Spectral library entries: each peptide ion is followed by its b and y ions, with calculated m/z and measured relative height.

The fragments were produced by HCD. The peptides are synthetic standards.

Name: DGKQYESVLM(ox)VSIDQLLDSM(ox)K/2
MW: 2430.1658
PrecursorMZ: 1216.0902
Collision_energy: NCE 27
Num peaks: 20
381.180 71 y3
429.209 29 b4
496.207 43 y4
592.273 29 b5
609.291 29 y5
721.315 43 b6
722.375 14 y6
850.434 29 y7
907.416 57 b8
965.461 29 y8
1020.500 43 b9
1158.577 43 y20++
1165.577 100 y10
1167.535 29 b10
1264.645 43 y11
1266.604 43 b11
1411.681 43 y12
1524.765 43 y13
1581.746 29 b14
1710.865 29 y15

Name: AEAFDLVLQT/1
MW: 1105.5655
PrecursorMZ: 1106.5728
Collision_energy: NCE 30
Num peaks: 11
201.087 39 b2
248.124 17 y2
272.124 65 b3
361.208 9 y3
419.193 7 b4
460.277 2 y4
534.219 67 b5
647.304 100 b6
746.372 61 b7
859.456 12 b8
987.515 2 b9

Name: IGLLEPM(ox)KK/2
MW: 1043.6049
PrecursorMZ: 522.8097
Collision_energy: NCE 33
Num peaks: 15
147.113 9 y1
171.113 32 b2
275.208 10 y2
284.197 38 b3
381.215 12 y6++
397.281 2 b4
422.243 5 y3
437.757 12 y7++
466.268 32 y8++
519.296 100 y4
526.324 2 b5
648.339 31 y5
761.423 46 y6
874.507 10 y7
931.528 41 y8

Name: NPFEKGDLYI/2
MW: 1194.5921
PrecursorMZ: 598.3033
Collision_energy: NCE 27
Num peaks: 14
132.102 89 y1
212.103 17 b2
295.165 88 y2
359.171 10 b3
451.224 17 b8++
488.214 14 b4
532.756 29 b9++
541.282 90 y9++
708.393 14 y6
788.357 22 b7
837.435 33 y7
901.441 100 b8
984.504 41 y8
1064.505 77 b9

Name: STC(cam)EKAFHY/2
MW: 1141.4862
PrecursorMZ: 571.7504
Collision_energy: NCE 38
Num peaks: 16
182.081 25 y1
189.087 28 b2
319.140 100 y2
349.118 6 b3
397.695 6 y6++
466.208 24 y3
477.711 11 y7++
478.160 4 b4
528.234 7 y8++
537.246 22 y4
665.341 27 y5
677.292 15 b6
794.383 20 y6
824.361 12 b7
954.414 23 y7
961.420 4 b8

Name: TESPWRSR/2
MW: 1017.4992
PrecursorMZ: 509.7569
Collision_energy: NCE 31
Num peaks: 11
175.119 13 y1
231.098 29 b2
262.151 6 y2
318.130 7 b3
351.196 15 y5++
394.712 100 y6++
459.233 7 y7++
701.384 8 y5
757.363 4 b6
788.416 7 y6
844.395 4 b7